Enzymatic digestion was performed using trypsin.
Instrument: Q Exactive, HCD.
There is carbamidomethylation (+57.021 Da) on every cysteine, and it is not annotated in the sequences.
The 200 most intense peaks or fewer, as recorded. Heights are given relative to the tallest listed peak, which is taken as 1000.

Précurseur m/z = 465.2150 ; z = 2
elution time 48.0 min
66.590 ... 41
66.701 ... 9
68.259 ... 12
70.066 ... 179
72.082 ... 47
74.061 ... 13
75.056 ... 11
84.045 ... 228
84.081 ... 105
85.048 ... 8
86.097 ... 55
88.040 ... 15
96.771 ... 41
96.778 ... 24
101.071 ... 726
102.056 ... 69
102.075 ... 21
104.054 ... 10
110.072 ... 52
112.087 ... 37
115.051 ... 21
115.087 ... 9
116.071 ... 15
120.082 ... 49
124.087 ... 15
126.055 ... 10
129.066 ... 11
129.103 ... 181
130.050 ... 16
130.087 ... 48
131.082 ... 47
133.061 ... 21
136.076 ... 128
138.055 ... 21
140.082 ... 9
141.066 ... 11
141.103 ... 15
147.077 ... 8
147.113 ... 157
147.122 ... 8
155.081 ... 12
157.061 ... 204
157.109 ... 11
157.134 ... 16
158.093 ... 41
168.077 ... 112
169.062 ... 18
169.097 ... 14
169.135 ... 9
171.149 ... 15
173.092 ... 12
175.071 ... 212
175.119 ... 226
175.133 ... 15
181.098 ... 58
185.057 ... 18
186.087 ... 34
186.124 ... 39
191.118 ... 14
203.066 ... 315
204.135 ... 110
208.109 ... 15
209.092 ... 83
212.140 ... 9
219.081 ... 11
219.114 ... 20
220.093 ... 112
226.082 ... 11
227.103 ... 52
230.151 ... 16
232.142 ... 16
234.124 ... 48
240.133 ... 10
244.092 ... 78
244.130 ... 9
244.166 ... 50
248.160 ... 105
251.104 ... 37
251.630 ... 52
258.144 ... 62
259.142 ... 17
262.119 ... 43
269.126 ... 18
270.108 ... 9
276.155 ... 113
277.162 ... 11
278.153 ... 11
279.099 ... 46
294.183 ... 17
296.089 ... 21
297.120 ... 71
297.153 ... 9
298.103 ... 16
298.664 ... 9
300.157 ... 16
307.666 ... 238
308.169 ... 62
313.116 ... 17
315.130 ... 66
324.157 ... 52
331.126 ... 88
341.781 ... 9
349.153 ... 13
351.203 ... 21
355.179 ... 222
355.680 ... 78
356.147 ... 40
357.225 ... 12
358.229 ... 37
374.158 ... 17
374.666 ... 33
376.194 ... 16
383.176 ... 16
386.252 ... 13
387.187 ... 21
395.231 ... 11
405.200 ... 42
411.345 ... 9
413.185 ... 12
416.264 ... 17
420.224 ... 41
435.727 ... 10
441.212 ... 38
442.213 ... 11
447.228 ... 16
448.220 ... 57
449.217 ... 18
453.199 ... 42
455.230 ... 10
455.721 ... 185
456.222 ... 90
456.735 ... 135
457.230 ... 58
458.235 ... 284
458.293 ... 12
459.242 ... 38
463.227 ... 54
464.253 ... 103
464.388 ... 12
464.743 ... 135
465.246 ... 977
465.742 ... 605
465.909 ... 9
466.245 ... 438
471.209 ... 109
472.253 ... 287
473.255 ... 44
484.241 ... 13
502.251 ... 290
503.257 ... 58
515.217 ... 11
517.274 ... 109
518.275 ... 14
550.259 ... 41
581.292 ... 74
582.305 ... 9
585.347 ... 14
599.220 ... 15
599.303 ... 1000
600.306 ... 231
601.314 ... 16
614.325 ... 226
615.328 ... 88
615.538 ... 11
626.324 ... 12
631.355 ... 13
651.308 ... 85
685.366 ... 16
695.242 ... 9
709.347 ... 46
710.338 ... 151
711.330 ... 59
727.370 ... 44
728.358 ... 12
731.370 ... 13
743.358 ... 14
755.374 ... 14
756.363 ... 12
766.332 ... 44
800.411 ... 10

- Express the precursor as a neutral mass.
  The neutral mass is 928.415 Da, from (m/z − 1.00728) × 2.

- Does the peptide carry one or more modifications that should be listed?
  None.

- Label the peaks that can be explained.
  147.113 is y1; 276.155 is y2; 405.200 is y3; 502.251 is y4; 251.630 is y4++; 599.303 is y5; 300.157 is y5++; 727.370 is y6; 203.066 is b2; 331.126 is b3; 129.103 is y1-H2O; 130.087 is y1-NH3; 258.144 is y2-H2O; 387.187 is y3-H2O; 484.241 is y4-H2O; 581.292 is y5-H2O; 709.347 is y6-H2O; 710.338 is y6-NH3; 355.179 is y6-H2O++; 413.185 is y7-NH3++; 185.057 is b2-H2O; 313.116 is b3-H2O; 175.071 is a2; 324.157 is int. PPE; 356.147 is int. PEE; 453.199 is int. PPEE; 70.066 is imm P; 84.045 is imm E-H2O; 84.081 is imm K-NH3; 88.040 is imm D; 101.071 is imm Q; 102.056 is imm E; 85.048 is imm E-H2O iso1; 102.075 is imm Q iso1; 355.680 is y6-H2O++ iso1; 503.257 is y4 iso1; 600.306 is y5 iso1; 601.314 is y5 iso2

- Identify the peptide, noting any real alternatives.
    SDQPPEEK | 99%

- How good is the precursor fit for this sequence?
  The calculated m/z equals 465.2142; accordingly, the error equals +1.8 ppm.

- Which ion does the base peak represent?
  Ion: y5. m/z: 599.303. Corresponds to the last 5 residues (PPEEK), charge 1+.